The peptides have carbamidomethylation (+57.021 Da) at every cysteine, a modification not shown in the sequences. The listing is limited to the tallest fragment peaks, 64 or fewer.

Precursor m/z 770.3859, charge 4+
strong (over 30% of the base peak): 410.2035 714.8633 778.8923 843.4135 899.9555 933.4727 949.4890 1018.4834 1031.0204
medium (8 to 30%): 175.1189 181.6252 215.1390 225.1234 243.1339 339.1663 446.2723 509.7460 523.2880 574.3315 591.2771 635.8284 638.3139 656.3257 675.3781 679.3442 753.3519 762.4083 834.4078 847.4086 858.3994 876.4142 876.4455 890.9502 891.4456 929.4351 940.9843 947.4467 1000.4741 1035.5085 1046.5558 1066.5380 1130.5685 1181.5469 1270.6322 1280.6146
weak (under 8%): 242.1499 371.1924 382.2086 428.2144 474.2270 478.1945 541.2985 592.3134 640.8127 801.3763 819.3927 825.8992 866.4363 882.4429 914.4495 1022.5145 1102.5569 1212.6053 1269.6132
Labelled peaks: 175.1189 -> y1, 215.1390 -> a2, 225.1234 -> b2-H2O, 242.1499 -> int(GAI), 243.1339 -> b2, 339.1663 -> b4-H2O, 371.1924 -> int(LEQ), 410.2035 -> b5-H2O, 428.2144 -> b5, 446.2723 -> y4, 523.2880 -> b6-H2O, 541.2985 -> b6, 574.3315 -> y5, 592.3134 -> y11²⁺, 635.8284 -> y12²⁺, 638.3139 -> b7-H2O, 656.3257 -> b7, 675.3781 -> y6, 679.3442 -> y13²⁺, 714.8633 -> y14²⁺, 762.4083 -> y7, 778.8923 -> y15²⁺, 801.3763 -> b8-H2O, 819.3927 -> b8, 834.4078 -> y16-H2O²⁺, 843.4135 -> y16²⁺, 858.3994 -> b9-H2O, 876.4142 -> b9, 876.4455 -> y8, 890.9502 -> y17-H2O²⁺, 891.4456 -> y17-NH3²⁺, 899.9555 -> y17²⁺, 929.4351 -> b10-H2O, 933.4727 -> y9, 940.9843 -> y18-NH3²⁺, 947.4467 -> b10, 949.4890 -> y18²⁺, 1000.4741 -> b11-H2O, 1018.4834 -> b11, 1022.5145 -> y19-NH3²⁺, 1031.0204 -> y19²⁺, 1046.5558 -> y10, 1066.5380 -> y20²⁺, 1130.5685 -> y22²⁺, 1181.5469 -> b12, 1269.6132 -> y24²⁺, 1280.6146 -> b13
Suggested sequence: ELGGAIDYGAAYVLEQASSHIGNSTQTAVR (99%)
PTMs: none
Chemical formula: C132H208N38O47
Theoretical neutral mass: 3077.5054 Da
Cleavages seen: 24 of 29
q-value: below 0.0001
Protein match: Atlastin GTPase 3 (Atl3, A0A8C2QK54)
Residues: 497-526
Protein's organism: Cricetulus griseus
Measured neutral mass: 3077.514 Da
Order not shown by the fragments: E1-L2, G3-A5, T27-V29

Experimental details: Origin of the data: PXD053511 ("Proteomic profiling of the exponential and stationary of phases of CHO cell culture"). Organism(s): Cricetulus griseus. Experimental condition: strain: CHO-K1GS (non-antibody producing); material: cell pellet; medium: CD FortiCHO with 4 mM L-glutamine; treatment: cycloheximide before harvest; dose: 100 µg/ml for 5 min; time: 96 h (exponential phase). Proteins were proteolysed with trypsin. MS instrument: Orbitrap Eclipse | fragmentation: HCD.